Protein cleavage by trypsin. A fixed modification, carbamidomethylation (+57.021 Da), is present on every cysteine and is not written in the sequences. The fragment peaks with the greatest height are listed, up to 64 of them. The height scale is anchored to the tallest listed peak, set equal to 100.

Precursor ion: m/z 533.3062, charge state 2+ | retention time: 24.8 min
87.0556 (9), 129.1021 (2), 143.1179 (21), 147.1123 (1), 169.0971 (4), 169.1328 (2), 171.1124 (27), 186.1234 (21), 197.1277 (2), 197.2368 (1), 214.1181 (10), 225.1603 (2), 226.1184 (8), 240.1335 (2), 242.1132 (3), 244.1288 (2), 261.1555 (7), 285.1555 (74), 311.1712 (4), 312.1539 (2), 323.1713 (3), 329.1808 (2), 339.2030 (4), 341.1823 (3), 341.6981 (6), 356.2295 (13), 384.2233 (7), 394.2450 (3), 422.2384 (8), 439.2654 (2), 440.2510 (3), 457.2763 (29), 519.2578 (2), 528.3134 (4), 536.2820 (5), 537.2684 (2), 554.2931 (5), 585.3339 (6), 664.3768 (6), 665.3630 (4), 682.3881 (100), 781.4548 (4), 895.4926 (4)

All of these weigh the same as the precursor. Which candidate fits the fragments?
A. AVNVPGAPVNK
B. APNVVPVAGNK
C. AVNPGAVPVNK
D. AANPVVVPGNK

The answer is A.

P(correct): 99%
Identified fragments: 87.0556 imm. N, 129.1021 y1-H2O+, 143.1179 a2+, 147.1123 y1+, 169.0971 internal AP, 169.1328 internal VP-CO, 171.1124 b2+, 186.1234 internal VN-CO, 197.1277 internal VP, 214.1181 internal VN, 226.1184 internal PGA, 244.1288 y2-NH3+, 261.1555 y2+, 285.1555 b3+, 311.1712 internal NVP, 323.1713 internal PGAP, 341.6981 y7++, 356.2295 a4+, 384.2233 b4+, 422.2384 internal PGAPV, 439.2654 y4-H2O+, 440.2510 y4-NH3+, 457.2763 y4+, 528.3134 y5+, 536.2820 internal PGAPVN, 585.3339 y6+, 665.3630 y7-NH3+, 682.3881 y7+, 781.4548 y8+, 895.4926 y9+